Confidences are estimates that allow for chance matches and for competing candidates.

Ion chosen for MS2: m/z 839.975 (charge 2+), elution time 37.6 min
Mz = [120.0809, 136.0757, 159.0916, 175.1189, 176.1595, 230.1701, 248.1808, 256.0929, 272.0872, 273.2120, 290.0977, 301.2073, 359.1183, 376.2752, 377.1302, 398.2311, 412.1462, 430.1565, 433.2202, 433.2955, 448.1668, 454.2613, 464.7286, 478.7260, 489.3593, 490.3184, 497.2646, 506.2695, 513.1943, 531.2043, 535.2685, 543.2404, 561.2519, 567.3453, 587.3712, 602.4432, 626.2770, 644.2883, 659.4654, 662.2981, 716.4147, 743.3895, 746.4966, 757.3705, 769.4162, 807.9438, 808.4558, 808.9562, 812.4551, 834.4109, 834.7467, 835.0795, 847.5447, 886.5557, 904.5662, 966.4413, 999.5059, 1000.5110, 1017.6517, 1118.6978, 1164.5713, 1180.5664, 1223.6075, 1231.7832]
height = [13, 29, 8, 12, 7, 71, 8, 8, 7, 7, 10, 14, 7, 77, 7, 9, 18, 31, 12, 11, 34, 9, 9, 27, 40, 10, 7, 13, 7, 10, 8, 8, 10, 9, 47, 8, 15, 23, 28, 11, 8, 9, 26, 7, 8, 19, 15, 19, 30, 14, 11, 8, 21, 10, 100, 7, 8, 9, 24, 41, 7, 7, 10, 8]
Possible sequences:
1. SSDSAITIGTSGIIK[TMT6plex] - firm
Calculated monoisotopic mass: 1677.9352 Da
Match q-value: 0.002
Order not shown by the fragments: S1-D3
Peaks accounted for: 904.5662 y7; 376.2752 y1; 230.1701 intact tag; 1118.6978 y9; 489.3593 y2; 448.1668 b5; 430.1565 b5-H2O; 659.4654 y4; 746.4966 y5; 1017.6517 y8; 644.2883 b7-H2O; 847.5447 y6; 662.2981 b7; 290.0977 b3; 886.5557 y7-H2O; 561.2519 b6; 1231.7832 y10; 602.4432 y3; 543.2404 b6-H2O; 272.0872 b3-H2O; 377.1302 b4; 757.3705 b8-H2O; 359.1183 b4-H2O

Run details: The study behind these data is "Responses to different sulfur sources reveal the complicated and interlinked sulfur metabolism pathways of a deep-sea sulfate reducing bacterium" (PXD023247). The origin of the sample is Oceanidesulfovibrio marinus. Recorded for this sample: run type: fraction series; strain: CS1; material: cells. The protease here was trypsin. MS2 spectra: HCD, acquired on Q Exactive Plus.